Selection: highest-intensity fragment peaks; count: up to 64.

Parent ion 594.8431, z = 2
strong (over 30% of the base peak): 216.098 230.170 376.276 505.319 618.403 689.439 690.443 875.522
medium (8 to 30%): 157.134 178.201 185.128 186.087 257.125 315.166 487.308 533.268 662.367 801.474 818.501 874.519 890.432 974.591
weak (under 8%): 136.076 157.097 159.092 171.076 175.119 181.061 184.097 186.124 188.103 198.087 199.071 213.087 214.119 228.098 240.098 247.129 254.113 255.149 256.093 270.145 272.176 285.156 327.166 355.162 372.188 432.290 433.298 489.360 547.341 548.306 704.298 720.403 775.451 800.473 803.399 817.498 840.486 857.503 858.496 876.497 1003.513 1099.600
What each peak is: 376.276 is y1 | 505.319 is y2 | 618.403 is y3 | 689.439 is y4 | 817.498 is y5 | 874.519 is y6 | 216.098 is b2 | 315.166 is b3 | 372.188 is b4 | 487.308 is y2-H2O | 800.473 is y5-NH3 | 198.087 is b2-H2O | 199.071 is b2-NH3 | 355.162 is b4-NH3 | 188.103 is a2 | 157.097 is internal VG | 157.134 is internal AL-CO | 185.128 is internal AL | 186.087 is internal GQ | 186.124 is internal NV-CO | 214.119 is internal NV | 257.125 is internal GQA | 285.156 is internal VGQ | 230.170 is cleaved tag
Interpretation: TNVGQALEK[+229.1629]
Estimated confidence: 99%
Modifications: a TMT 6/10/11-plex tag on K9; Chemical formula: C48[13C]4H90N13[15N]O17; Calculated mass: 1187.6713 Da; Matched intensity: 57%; Backbone bonds with an ion: 7 of 8; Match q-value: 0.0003; Neutral mass: 1187.672 Da

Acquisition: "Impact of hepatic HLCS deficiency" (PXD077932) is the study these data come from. Sample source (organism): Mus musculus. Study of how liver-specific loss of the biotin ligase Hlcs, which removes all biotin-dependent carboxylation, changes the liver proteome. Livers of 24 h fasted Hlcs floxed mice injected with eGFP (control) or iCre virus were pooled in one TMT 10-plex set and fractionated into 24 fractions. Experimental condition: run type: fraction series; material: liver; genotype: Hlcs floxed; time: 24 h fasted; tmt mix: eGFP-injected control and iCre-injected Hlcs liver knockout; fraction: 12. Enzyme used for proteolysis: trypsin. Acquired on Orbitrap Fusion Lumos with HCD.